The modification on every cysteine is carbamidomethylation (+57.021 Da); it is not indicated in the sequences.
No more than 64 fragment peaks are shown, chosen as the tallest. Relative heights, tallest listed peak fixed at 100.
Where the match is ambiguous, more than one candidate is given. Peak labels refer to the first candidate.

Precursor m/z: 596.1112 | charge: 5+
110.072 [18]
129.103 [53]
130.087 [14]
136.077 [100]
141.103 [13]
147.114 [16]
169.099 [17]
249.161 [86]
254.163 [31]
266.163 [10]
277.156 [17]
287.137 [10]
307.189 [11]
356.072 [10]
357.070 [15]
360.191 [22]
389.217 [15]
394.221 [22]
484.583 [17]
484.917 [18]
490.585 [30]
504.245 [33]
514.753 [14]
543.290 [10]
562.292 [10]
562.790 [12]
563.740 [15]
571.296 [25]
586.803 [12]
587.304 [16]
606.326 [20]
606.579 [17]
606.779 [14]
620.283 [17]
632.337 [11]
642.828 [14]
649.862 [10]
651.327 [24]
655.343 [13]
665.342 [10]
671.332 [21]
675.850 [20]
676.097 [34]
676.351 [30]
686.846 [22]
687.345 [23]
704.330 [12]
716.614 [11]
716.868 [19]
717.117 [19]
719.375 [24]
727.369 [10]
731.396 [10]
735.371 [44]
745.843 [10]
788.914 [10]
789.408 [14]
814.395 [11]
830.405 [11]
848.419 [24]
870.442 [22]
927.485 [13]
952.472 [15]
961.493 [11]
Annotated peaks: y1 at 147.114, y3 at 389.217, y4 at 504.245, y5 at 632.337, y6 at 719.375, y6++ at 360.191, y7 at 848.419, y8 at 961.493, y9++ at 562.790, b2 at 277.156, b10++ at 727.369, b13++ at 870.442, y1-H2O at 129.103, y1-NH3 at 130.087, y7-H2O at 830.405, b5-H2O at 665.342, a2 at 249.161, internal SQA at 287.137, imm(H) at 110.072, imm(Y) at 136.077
Proposed peptide: LYYDKRWYHKSQAIYLESKDNQK (99%)
Molecular formula: C137H202N36O39 | Mass error: +8.9 ppm | Protein match: Sin3 histone deacetylase corepressor complex component SDS3 (SUDS3, Q9H7L9) | Residues: 262-284

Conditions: Source organism: Homo sapiens. Proteolysis was carried out with trypsin. Fragmentation was carried out by HCD.